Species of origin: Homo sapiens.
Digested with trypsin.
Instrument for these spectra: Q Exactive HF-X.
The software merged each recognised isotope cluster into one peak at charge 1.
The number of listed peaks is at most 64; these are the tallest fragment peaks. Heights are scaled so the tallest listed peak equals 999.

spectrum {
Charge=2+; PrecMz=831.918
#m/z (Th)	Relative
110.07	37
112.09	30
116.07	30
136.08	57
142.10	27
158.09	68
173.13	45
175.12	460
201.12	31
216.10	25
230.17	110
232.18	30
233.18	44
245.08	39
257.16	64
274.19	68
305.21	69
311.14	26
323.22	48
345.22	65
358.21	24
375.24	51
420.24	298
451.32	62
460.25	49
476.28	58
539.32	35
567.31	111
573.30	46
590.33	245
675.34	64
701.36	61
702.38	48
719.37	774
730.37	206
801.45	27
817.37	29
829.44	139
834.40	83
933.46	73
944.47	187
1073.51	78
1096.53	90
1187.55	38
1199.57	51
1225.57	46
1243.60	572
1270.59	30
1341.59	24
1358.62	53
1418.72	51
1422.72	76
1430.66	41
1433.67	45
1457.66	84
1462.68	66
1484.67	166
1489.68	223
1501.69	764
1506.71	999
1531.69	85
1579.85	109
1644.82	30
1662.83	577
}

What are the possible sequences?
[TMTpro]-DFYVDENTTVR
Conf.: 0.99

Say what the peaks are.
- 112.09: Imm-R-NH3
- 136.08: Imm-Y
- 158.09: y1-NH3
- 173.13: TV-CO internal
- 175.12: y1
- 201.12: TV internal
- 216.10: NT internal
- 245.08: DE internal
- 257.16: y2-NH3
- 274.19: y2
- 305.21: cleaved tag
- 311.14: FY internal
- 358.21: y3-NH3
- 375.24: y3
- 420.24: b1
- 476.28: y4
- 539.32: a2
- 567.31: b2
- 573.30: y5-NH3
- 590.33: y5
- 701.36: y6-H2O
- 702.38: a3
- 719.37: y6
- 730.37: b3
- 801.45: a4
- 817.37: y7-NH3
- 829.44: b4
- 834.40: y7
- 933.46: y8
- 944.47: b5
- 1073.51: b6
- 1096.53: y9
- 1187.55: b7
- 1243.60: y10
- 1270.59: b8-H2O
- 1662.83: p

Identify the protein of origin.
Kallistatin (SERPINA4, P29622), residues 232 to 242.

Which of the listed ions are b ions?
b1, b2, b3, b4, b5, b6 and b7.